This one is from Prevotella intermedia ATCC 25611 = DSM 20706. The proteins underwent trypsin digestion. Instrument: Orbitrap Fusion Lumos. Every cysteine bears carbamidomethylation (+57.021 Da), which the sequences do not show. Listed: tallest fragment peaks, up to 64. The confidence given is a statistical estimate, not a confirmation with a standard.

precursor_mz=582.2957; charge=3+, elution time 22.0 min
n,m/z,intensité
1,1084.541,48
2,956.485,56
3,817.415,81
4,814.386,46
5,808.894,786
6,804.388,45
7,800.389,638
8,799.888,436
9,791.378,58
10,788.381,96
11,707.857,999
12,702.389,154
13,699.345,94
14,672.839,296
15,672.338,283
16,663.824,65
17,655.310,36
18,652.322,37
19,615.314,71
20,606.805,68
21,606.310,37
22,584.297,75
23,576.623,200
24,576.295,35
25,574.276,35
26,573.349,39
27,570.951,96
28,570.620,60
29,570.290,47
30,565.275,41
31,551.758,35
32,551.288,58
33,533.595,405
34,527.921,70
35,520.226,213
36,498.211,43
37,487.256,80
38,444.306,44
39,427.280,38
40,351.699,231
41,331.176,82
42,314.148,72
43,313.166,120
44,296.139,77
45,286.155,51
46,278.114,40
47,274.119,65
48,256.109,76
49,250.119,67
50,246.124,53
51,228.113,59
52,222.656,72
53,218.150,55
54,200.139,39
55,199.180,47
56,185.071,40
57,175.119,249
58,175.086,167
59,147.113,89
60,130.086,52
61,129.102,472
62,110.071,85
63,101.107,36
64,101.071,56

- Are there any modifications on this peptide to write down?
  Yes. On the peptide: oxidation on W2.

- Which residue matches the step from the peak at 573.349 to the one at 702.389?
  Peak-to-peak difference 129.040; matches glutamate (E), residue mass 129.043.

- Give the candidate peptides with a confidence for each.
  1. KW[Oxidation]ANQQGVDEEIRR 90%

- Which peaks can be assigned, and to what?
  imm Q at 101.071 | a1 at 101.107 | y1 at 175.119 | y3^2+ at 222.656 | int(W[Oxidation]A-28) at 246.124 | b4-17^2+ at 250.119 | int(W[Oxidation]A) at 274.119 | b2-18 at 313.166 | b2-17 at 314.148 | b2 at 331.176 | y5^2+ at 351.699 | y3-17 at 427.280 | y3 at 444.306 | y8^2+ at 487.256 | y9^2+ at 551.288 | y4 at 573.349 | p-18^3+ at 576.295 | p-17^3+ at 576.623 | y10-18^2+ at 606.310 | y10-17^2+ at 606.805 | y10^2+ at 615.314 | y11-17^2+ at 663.824 | y11^2+ at 672.338 | y11^2+ isotope at 672.839 | y12-17^2+ at 699.345 | y5 at 702.389 | y12^2+ at 707.857 | y13-18^2+ at 799.888 | y6-17 at 800.389 | y13^2+ at 808.894 | y6 at 817.415 | y8-17 at 956.485 | y9-17 at 1084.541

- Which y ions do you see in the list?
  y1, y3, y4, y5, y6, y8, y9, y10, y11, y12 and y13.

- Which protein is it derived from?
  Pyruvate, phosphate dikinase (CLI71_02495, A0A2A6EHQ0), residues 309 to 322; the same sequence is also encoded elsewhere (other genes: 10).

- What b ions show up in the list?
  b2.